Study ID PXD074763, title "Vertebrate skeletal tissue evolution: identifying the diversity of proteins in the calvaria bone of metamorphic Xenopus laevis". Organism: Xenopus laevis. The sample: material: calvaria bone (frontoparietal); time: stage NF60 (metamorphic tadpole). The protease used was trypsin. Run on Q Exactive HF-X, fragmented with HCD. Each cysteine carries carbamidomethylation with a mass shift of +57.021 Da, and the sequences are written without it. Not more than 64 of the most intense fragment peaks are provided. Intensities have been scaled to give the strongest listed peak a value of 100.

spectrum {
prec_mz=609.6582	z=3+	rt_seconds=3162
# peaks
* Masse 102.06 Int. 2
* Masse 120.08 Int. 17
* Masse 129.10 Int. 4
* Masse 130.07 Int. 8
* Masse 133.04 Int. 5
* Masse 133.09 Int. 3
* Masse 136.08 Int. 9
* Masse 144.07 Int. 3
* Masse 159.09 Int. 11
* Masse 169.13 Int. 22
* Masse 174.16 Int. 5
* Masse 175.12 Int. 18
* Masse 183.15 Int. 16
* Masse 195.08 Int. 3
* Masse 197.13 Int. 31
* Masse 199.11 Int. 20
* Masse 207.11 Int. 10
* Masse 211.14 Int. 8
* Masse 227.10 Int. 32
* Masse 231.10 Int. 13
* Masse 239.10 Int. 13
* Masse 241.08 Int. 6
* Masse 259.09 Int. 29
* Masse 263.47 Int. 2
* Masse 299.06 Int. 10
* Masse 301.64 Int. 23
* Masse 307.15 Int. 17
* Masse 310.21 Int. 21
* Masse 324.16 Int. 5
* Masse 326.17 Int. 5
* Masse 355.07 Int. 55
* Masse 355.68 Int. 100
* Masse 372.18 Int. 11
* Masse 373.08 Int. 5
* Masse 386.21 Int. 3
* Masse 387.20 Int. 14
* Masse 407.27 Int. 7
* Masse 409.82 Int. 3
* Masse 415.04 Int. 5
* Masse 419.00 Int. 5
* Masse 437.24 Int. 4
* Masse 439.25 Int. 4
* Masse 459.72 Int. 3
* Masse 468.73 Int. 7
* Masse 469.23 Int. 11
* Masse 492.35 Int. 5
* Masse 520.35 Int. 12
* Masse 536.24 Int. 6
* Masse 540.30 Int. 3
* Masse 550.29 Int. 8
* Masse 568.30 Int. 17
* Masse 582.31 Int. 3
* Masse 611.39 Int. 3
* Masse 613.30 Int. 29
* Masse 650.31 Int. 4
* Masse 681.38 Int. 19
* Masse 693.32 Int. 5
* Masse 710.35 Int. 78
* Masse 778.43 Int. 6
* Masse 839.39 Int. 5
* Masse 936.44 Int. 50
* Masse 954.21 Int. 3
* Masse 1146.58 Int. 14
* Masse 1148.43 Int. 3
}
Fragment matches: 175.12 [y1], 387.20 [y3], 613.30 [y5], 307.15 [y5++], 710.35 [y6], 355.68 [y6++], 839.39 [y7], 936.44 [y8], 468.73 [y8++], 1146.58 [y10], 259.09 [b2], 372.18 [b3], 469.23 [b4], 568.30 [b5], 681.38 [b6], 778.43 [b7], 693.32 [y6-NH3], 459.72 [y8-H2O++], 241.08 [b2-H2O], 550.29 [b5-H2O], 102.06 [a1], 231.10 [a2], 540.30 [a5], 169.13 [internal PV-CO], 183.15 [internal IP-CO], 197.13 [internal PV], 199.11 [internal PE-CO], 211.14 [internal IP], 227.10 [internal PE], 310.21 [internal IPV], 324.16 [internal PEP], 407.27 [internal PVLP], 437.24 [internal PIPE], 439.25 [internal EIPV], 520.35 [internal PVLPI], 536.24 [internal PPEPD]
Assignment: EEIPVLPIPEPPEPDR (prob. 99%)
Modified residues: none | Monoisotopic mass: 1825.9462 Da | Precursor error: +3.6 ppm | Share of listed intensity explained: 74% | Backbone bonds with an ion: 12 of 15 | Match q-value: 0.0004 | Observed mass: 1825.953 Da